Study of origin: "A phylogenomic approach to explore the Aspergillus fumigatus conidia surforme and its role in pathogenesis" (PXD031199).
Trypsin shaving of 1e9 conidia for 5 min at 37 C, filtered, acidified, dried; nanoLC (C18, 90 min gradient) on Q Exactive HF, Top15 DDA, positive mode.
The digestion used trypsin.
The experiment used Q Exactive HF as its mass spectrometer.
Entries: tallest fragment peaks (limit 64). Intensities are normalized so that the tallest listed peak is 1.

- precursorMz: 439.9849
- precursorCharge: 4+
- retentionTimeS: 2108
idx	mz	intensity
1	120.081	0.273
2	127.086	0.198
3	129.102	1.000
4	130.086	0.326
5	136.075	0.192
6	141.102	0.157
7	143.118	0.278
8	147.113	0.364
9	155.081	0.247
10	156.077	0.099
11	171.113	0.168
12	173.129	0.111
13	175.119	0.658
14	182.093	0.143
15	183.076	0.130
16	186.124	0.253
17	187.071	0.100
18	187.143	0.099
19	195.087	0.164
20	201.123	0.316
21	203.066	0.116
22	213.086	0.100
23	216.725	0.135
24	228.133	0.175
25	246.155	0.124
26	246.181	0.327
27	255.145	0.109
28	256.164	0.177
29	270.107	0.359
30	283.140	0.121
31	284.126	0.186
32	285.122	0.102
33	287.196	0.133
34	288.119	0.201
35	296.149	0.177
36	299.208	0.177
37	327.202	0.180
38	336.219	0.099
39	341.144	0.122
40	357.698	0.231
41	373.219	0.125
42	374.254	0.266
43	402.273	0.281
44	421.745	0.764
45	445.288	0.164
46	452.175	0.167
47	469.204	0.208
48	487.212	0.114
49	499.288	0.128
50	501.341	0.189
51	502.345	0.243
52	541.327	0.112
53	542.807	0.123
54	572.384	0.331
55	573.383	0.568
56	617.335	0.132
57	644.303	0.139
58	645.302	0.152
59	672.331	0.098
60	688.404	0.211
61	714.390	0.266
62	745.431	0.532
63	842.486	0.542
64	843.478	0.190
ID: QATEGLSDIPGDAKARK
Match confidence: secure, 99%
Could also be: none
Theoretical neutral mass: 1755.9115 Da
Explained intensity: 45%
Precursor neutral mass: 1755.910 Da
Peak annotations: 129.102: y1-H2O, 130.086: y1-NH3, 147.113: y1, 182.093: b2-H2O, 183.076: b2-NH3, 270.107: int. PGD, 283.140: b3-H2O, 284.126: b3-NH3, 287.196: y5++, 288.119: int. TEG, 341.144: int. PGDA, 373.219: y7++, 374.254: y3, 421.745: y8++, 469.204: b5-H2O, 487.212: b5, 502.345: y4, 573.383: y5, 688.404: y6, 745.431: y7, 842.486: y8